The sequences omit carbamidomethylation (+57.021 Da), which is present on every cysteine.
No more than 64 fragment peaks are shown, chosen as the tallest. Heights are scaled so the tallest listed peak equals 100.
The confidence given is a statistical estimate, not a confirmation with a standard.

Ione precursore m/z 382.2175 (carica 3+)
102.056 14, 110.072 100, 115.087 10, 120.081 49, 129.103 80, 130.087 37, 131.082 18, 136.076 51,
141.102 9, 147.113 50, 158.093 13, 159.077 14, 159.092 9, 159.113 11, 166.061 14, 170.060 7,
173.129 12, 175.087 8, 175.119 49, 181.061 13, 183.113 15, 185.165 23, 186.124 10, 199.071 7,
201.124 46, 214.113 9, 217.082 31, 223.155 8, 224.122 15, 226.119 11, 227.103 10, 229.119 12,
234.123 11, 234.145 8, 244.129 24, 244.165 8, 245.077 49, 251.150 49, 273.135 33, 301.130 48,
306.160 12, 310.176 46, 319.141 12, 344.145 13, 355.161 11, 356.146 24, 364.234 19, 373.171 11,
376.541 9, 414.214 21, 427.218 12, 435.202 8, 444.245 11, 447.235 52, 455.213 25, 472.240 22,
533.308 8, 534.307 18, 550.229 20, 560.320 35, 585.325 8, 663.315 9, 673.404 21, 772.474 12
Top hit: KDEVILHYK (0.99)
Formula: C53H85N13O15
Theoretical neutral mass: 1143.6288 Da
Intensity explained: 70%
Precursor neutral mass: 1143.631 Da
Order taken from the database: K1-D2
Peak labels:
102.056 14 [imm. E], 110.072 100 [imm. H], 115.087 10 [unknown], 120.081 49 [unknown], 129.103 80 [y1-H2O+], 130.087 37 [y1-NH3+], 131.082 18 [unknown], 136.076 51 [imm. Y],
141.102 9 [unknown], 147.113 50 [y1+], 158.093 13 [unknown], 159.077 14 [unknown], 159.092 9 [unknown], 159.113 11 [unknown], 166.061 14 [unknown], 170.060 7 [unknown],
173.129 12 [unknown], 175.087 8 [unknown], 175.119 49 [unknown], 181.061 13 [unknown], 183.113 15 [unknown], 185.165 23 [unknown], 186.124 10 [unknown], 199.071 7 [unknown],
201.124 46 [internal EV-CO], 214.113 9 [unknown], 217.082 31 [internal DE-CO], 223.155 8 [internal LH-CO], 224.122 15 [y3++], 226.119 11 [b2-H2O+], 227.103 10 [b2-NH3+], 229.119 12 [internal EV],
234.123 11 [unknown], 234.145 8 [unknown], 244.129 24 [b2+], 244.165 8 [unknown], 245.077 49 [internal DE], 251.150 49 [internal LH], 273.135 33 [internal HY-CO], 301.130 48 [internal HY],
306.160 12 [unknown], 310.176 46 [y2+], 319.141 12 [unknown], 344.145 13 [internal DEV], 355.161 11 [b3-H2O+], 356.146 24 [b3-NH3+], 364.234 19 [internal ILH], 373.171 11 [b3+],
376.541 9 [parent-NH3+++], 414.214 21 [internal LHY], 427.218 12 [unknown], 435.202 8 [unknown], 444.245 11 [a4+], 447.235 52 [y3+], 455.213 25 [b4-NH3+], 472.240 22 [b4+],
533.308 8 [unknown], 534.307 18 [unknown], 550.229 20 [unknown], 560.320 35 [y4+], 585.325 8 [b5+], 663.315 9 [unknown], 673.404 21 [y5+], 772.474 12 [y6+]

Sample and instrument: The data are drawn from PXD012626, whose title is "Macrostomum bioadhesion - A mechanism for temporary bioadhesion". Sample species: Macrostomum lignano. The sample: strain: DV1; material: tail tissue; extract: deglycosylated. The digest was prepared with trypsin. Acquisition details: instrument Q Exactive, fragmentation HCD.